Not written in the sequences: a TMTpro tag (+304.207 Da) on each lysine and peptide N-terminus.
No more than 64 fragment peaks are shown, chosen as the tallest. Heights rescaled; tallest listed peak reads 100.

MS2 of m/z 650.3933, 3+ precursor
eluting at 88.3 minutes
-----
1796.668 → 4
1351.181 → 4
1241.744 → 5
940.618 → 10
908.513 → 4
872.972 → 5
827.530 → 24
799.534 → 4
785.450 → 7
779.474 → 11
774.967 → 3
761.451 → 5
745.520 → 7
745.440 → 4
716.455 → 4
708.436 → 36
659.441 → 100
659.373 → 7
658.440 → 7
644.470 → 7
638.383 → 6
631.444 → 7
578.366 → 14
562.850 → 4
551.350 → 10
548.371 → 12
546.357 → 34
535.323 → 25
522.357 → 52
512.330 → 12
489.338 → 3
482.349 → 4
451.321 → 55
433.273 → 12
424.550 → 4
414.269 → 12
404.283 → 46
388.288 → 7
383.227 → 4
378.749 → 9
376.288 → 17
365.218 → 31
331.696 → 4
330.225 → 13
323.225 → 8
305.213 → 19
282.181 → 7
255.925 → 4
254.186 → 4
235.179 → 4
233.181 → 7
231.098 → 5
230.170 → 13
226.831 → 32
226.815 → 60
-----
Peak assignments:
  451.32 y1 +K
  522.36 y2 +A
  708.44 y3 +W
  779.47 y4 +A
  908.51 y5 +E
  433.27 b1 +Q
  546.36 b2 +L
  659.44 b3 +L
  827.53 b5 +PA
  940.62 b6 +L
  1241.74 b9 +TEA
  631.44 a3
  799.53 a5
  231.10 internal-TE
  282.18 internal-LPA
  383.23 internal-PALT
  305.21 intact tag
Candidate: QLLPALTEAWAK
Assignment confidence: 0.99
Elemental formula: C79[13C]14H151N17[15N]4O23 | Monoisotopic mass: 1948.1643 Da | Explained intensity: 48% | Cleavages seen: 10 of 11

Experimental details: Proteolysis: trypsin. The mass spectrometer used for acquisition was Orbitrap Fusion Lumos.